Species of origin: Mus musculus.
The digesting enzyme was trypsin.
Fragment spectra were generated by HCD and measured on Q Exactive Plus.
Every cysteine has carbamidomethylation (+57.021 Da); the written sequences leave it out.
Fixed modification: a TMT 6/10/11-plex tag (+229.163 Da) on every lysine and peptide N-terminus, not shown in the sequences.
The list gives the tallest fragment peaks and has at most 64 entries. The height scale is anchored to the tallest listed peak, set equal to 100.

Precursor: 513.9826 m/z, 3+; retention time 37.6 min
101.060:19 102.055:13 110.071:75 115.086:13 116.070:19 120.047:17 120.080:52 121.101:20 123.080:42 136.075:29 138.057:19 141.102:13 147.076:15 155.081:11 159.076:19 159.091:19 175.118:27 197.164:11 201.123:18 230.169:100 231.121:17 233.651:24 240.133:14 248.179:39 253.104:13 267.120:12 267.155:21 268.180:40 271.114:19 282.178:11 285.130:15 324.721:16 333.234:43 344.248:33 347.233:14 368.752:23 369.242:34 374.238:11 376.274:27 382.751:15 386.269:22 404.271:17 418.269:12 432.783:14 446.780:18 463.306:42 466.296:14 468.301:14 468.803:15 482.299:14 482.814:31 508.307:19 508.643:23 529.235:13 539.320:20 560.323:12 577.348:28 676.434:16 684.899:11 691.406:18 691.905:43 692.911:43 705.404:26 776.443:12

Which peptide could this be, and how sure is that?
RPPLAAGANSK [high]

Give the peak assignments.
- y1, 376.274
- y2, 463.306
- y3, 577.348
- y5, 705.404
- y6, 776.443
- b1, 386.269
- b4^2+, 347.233
- b5^2+, 382.751
- b6^2+, 418.269
- b7^2+, 446.780
- b8^2+, 482.299
- b9^2+, 539.320
- y3-NH3, 560.323
- b2-NH3, 466.296
- b2-NH3^2+, 233.651
- b3-NH3^2+, 282.178
- b4-NH3, 676.434
- b5-NH3^2+, 374.238
- p-NH3^3+, 508.307
- intact tag, 230.169
- p-NH3^3+ 13C, 508.643

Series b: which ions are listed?
b1, b4, b5, b6, b7, b8 and b9.

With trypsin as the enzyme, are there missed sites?
Count: 0.

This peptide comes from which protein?
Lamina-associated polypeptide 2, isoforms alpha/zeta (Tmpo, Q61033), residues 50 to 60.

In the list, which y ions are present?
y1, y2, y3, y5 and y6.